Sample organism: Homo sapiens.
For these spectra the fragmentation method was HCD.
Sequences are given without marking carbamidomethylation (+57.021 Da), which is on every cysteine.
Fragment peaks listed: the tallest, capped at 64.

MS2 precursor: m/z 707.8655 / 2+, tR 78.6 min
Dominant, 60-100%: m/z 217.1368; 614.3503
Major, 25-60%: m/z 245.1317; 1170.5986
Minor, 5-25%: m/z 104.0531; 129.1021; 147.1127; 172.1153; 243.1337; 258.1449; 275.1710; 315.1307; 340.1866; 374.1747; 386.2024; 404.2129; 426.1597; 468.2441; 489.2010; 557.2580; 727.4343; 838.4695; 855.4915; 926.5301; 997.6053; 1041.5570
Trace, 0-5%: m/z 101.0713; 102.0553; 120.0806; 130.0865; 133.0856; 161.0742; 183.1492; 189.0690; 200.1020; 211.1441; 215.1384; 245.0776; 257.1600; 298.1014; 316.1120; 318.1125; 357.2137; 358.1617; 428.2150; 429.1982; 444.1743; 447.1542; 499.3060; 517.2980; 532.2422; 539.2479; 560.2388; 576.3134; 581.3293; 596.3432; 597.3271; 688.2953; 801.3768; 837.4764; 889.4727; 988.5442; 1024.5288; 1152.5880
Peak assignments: [(101.0713, "Imm-Q"), (102.0553, "Imm-E"), (104.0531, "Imm-M"), (129.1021, "y1-H2O"), (130.0865, "y1-NH3"), (147.1127, "y1"), (183.1492, "internal-LP-CO"), (200.1020, "internal-AQ"), (211.1441, "internal-LP"), (215.1384, "internal-IE-CO"), (217.1368, "a2"), (243.1337, "internal-IE"), (245.0776, "internal-ED"), (245.1317, "b2"), (257.1600, "y2-H2O"), (258.1449, "y2-NH3"), (275.1710, "y2"), (298.1014, "internal-EDA-H2O"), (315.1307, "internal-DAQ"), (316.1120, "internal-EDA"), (340.1866, "internal-PLE"), (358.1617, "internal-IED"), (374.1747, "b3"), (386.2024, "y3-H2O"), (404.2129, "y3"), (428.2150, "internal-DAQL"), (429.1982, "internal-IEDA"), (444.1743, "internal-EDAQ"), (468.2441, "internal-PLEQ"), (489.2010, "b4"), (517.2980, "y4"), (532.2422, "a5"), (560.2388, "b5"), (596.3432, "y5-H2O"), (597.3271, "y5-NH3"), (614.3503, "y5"), (688.2953, "b6"), (727.4343, "y6"), (801.3768, "b7"), (837.4764, "y7-H2O"), (838.4695, "y7-NH3"), (855.4915, "y7"), (926.5301, "y8"), (1024.5288, "y9-NH3"), (1041.5570, "y9"), (1152.5880, "y10-H2O"), (1170.5986, "y10")]
Suggested sequence: MIEDAQLPLEQK (99%)
Elemental formula: C61H103N15O21S
Precursor mass error: -0.6 ppm
Matched intensity: 86%
Bond coverage: 10 of 11
Source protein: Ras GTPase-activating-like protein IQGAP2 (IQGAP2, Q13576)
Organism: Homo sapiens
Order not fixed by the main ion series: M1-I2